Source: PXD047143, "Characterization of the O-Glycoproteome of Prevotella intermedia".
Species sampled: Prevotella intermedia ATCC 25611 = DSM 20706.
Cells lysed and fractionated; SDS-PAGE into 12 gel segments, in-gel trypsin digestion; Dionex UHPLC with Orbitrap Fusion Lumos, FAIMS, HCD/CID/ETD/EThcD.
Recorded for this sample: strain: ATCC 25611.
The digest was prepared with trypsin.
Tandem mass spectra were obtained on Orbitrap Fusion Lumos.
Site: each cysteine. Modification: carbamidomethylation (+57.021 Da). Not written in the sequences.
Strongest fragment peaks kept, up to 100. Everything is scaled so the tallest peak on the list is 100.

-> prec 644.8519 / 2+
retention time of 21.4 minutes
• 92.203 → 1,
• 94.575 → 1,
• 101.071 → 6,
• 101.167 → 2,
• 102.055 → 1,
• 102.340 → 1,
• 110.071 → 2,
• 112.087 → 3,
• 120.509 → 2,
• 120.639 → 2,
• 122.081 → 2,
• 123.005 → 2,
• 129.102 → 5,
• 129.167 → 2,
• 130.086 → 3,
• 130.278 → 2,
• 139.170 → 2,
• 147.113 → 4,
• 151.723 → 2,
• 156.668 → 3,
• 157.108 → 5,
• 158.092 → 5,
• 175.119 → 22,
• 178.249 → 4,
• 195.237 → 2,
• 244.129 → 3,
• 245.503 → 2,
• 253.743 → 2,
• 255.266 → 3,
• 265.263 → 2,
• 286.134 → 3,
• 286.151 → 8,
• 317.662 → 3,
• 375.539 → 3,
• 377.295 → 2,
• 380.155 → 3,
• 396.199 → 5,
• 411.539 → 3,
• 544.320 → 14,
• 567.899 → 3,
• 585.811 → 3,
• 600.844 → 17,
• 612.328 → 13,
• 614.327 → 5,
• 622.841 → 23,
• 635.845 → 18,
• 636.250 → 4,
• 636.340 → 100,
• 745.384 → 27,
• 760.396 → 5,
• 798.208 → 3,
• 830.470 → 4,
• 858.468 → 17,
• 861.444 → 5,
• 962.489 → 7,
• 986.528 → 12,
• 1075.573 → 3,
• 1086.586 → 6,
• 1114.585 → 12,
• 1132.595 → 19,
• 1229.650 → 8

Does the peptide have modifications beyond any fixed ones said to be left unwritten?
No.

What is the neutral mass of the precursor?
1287.689 Da. Working: subtract the proton mass 1.00728 from the m/z, then multiply by 2.

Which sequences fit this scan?
RGITTSEIQQR (0.99)

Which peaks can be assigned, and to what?
101.07: Imm-Q
102.06: Imm-E
112.09: Imm-R-NH3
157.11: y1-H2O
158.09: y1-NH3
175.12: y1
286.15: y2-NH3
544.32: y4
635.85: parent-H2O²⁺
636.34: parent-NH3²⁺
745.38: b7
760.40: y6
830.47: a8
858.47: b8
861.44: y7
962.49: y8
986.53: b9
1075.57: y9
1086.59: a10
1114.59: b10
1132.60: y10

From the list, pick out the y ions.
y1, y4, y6, y7, y8, y9 and y10.

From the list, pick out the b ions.
b7, b8, b9 and b10.

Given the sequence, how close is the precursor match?
The calculated m/z is 644.8520, so the error is -0.2 ppm.